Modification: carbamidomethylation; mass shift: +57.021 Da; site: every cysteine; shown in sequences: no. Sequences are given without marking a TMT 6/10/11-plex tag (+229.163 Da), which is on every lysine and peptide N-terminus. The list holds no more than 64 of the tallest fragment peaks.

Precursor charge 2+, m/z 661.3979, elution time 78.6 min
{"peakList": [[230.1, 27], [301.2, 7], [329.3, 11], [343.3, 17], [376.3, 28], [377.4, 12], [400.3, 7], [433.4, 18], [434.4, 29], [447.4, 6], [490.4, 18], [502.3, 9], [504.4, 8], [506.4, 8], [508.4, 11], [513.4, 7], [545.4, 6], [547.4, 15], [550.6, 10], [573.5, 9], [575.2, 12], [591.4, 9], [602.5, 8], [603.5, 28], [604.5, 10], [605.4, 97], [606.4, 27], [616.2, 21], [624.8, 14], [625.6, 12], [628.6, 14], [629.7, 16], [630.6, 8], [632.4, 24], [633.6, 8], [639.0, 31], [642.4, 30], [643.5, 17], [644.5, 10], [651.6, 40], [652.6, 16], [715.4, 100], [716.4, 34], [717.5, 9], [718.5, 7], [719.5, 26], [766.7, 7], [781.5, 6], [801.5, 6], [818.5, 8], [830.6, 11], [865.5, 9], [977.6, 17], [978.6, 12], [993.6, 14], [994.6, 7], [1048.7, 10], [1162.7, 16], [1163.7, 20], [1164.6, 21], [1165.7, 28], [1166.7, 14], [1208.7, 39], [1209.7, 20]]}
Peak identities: 376.3: y1, 603.5: y3, 865.5: y5, 433.4: y5++, 993.6: y7, 329.3: b1, 400.3: b2, 719.5: b5, 301.2: a1, 994.6: y7 iso1
Potential peptides:
  VAGFDNIK | 0.90
Mods: only the fixed ones | Elemental formula: C55[13C]8H102N12[15N]2O16 | Precursor error: +0.4 ppm | Explained intensity: 14% | Bond coverage: 5 of 7 | Protein match: Ribulose bisphosphate carboxylase small subunit (cbbS, Q31NB2) | Precursor neutral mass: 1320.781 Da

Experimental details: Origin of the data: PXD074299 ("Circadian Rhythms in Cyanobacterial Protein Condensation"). The sample is from Synechococcus elongatus PCC 7942 = FACHB-805. Recorded for this sample: strain: PCC 7942; time: dusk; extract: insoluble pellet fraction. Digestion: trypsin. Mass spectrometer Orbitrap Fusion Lumos, fragmentation CID. Fragment tolerance: 0.5 m/z.